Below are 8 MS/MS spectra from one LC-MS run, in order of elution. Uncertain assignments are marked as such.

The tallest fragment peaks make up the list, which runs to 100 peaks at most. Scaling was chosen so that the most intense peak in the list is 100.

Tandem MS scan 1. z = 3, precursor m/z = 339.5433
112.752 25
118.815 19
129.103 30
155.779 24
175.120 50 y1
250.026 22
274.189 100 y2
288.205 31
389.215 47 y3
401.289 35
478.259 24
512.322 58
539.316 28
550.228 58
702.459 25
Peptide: KIVSTVDVR
ID confidence: probable, 85%
Other candidates: anything else [outside chance, 15%]
Mass error: +5.4 ppm; Bond coverage: 3 of 8; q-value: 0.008

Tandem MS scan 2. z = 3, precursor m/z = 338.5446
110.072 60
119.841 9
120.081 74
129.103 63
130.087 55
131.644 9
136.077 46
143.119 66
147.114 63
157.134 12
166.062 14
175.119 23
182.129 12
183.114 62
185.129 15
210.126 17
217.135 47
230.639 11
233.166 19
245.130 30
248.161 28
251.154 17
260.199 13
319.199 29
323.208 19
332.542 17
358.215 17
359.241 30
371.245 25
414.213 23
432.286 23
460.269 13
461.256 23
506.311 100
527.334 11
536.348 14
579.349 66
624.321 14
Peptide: no peptide assigned

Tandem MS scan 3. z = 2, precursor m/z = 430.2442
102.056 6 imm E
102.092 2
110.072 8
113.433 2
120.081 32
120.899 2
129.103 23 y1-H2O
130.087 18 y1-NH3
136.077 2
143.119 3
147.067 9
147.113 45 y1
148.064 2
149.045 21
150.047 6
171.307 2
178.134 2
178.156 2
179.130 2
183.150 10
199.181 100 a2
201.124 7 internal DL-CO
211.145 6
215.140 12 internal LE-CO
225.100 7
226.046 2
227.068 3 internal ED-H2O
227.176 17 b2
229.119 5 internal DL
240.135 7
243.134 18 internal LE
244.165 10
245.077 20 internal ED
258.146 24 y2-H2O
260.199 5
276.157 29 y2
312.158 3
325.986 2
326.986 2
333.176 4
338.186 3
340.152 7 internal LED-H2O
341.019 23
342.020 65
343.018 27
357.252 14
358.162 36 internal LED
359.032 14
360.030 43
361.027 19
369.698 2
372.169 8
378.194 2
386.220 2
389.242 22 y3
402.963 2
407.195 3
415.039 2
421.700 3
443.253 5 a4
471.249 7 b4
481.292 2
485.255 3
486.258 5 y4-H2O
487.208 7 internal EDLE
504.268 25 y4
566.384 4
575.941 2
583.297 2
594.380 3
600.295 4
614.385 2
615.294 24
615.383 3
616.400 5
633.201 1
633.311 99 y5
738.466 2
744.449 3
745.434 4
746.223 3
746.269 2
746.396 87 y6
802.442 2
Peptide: LLEDLEK
ID confidence: probable, 95%
Mass error: +4.6 ppm; Bond coverage: 6 of 6; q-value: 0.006

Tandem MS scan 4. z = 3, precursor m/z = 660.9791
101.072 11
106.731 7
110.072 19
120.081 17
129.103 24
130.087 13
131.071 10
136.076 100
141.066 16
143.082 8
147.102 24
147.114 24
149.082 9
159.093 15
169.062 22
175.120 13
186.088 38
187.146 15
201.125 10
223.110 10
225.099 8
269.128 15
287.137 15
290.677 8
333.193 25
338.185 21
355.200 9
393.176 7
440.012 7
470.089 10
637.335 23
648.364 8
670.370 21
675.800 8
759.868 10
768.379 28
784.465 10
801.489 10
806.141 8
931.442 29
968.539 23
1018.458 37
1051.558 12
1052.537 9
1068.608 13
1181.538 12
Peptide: none found

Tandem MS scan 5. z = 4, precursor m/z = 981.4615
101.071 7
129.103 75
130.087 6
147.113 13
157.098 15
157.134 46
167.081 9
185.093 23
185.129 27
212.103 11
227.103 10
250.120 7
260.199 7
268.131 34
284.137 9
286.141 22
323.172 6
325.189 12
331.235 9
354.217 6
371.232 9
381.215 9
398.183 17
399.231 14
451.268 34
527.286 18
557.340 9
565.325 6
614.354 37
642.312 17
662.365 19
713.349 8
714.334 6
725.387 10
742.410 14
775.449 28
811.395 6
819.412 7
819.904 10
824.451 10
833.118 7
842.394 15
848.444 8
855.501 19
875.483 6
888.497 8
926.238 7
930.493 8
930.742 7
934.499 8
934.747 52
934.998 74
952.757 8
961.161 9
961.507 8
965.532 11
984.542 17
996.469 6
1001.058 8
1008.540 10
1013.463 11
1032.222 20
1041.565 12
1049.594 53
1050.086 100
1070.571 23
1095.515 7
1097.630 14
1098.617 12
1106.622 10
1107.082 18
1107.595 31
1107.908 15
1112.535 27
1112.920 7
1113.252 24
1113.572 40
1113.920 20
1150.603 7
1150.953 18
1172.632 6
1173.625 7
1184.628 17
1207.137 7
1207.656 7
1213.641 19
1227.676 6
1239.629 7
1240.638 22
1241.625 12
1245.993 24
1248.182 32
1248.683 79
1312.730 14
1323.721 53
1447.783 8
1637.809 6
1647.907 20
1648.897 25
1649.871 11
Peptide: none found

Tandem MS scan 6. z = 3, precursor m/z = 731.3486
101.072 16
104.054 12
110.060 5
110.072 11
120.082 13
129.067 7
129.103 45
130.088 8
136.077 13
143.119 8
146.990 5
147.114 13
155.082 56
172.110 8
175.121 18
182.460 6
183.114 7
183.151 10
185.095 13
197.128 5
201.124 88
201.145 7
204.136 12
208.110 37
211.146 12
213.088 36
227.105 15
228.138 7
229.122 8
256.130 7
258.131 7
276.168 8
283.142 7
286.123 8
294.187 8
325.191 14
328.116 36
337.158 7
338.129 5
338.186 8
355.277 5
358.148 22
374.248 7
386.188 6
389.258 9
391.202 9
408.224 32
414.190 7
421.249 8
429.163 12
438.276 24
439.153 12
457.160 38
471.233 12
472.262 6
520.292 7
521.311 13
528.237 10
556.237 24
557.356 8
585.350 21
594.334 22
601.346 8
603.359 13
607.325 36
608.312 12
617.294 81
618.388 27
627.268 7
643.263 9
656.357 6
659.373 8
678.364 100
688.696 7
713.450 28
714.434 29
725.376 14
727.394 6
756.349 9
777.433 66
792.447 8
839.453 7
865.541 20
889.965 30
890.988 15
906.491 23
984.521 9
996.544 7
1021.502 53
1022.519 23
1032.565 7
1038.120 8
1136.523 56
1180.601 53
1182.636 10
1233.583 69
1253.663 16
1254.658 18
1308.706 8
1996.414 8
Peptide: no confident match
Seems to contain ions of: DIPDDEVASMLTR, 2+, precursor 731.35. Ions: y1 175.121, y2 276.168, y4 520.292, y5 607.325, y6 678.364, y7 777.433, y9 1021.502, y10 1136.523, y11 1233.583

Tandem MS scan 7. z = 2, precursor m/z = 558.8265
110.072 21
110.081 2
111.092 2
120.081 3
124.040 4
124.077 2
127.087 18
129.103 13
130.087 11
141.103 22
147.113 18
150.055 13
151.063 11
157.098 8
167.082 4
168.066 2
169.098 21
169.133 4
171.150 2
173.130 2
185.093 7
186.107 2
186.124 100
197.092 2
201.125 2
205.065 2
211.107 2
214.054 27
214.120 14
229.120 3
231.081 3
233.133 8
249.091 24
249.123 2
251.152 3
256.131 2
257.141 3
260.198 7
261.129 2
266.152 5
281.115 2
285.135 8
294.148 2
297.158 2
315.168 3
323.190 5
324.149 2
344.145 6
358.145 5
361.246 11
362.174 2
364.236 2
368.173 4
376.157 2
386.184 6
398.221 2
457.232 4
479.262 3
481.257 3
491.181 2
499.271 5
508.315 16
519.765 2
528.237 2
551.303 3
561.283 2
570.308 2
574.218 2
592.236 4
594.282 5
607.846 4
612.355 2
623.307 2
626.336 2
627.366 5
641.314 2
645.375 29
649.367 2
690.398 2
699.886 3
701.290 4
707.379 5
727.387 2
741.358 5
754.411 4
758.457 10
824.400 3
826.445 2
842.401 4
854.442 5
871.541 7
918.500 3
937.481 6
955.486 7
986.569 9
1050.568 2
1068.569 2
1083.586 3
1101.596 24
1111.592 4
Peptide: unknown
Seems to contain ions of: NVTM[+15.9949]IDDLIHFTLK, 3+, precursor 559.30. Ions: y1 147.113, b2 214.120, y2 260.198, b3 315.168, y3 361.246, y4 508.315, y5 645.375, y6 758.457, y7 871.541, y8 986.569, y9 1101.596

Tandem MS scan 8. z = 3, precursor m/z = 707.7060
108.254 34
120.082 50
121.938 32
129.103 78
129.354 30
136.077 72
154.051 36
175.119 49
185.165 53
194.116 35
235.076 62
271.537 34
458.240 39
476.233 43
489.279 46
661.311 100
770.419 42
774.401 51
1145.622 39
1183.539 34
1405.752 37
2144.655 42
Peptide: none found

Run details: Sample organism: Saccharomyces cerevisiae. Recorded for this sample: material: mitochondria; genotype: wild type; method: Orbitrap Exploris 480, DDA positive mode. The peptides result from digestion with trypsin. Tandem mass spectra were obtained by HCD.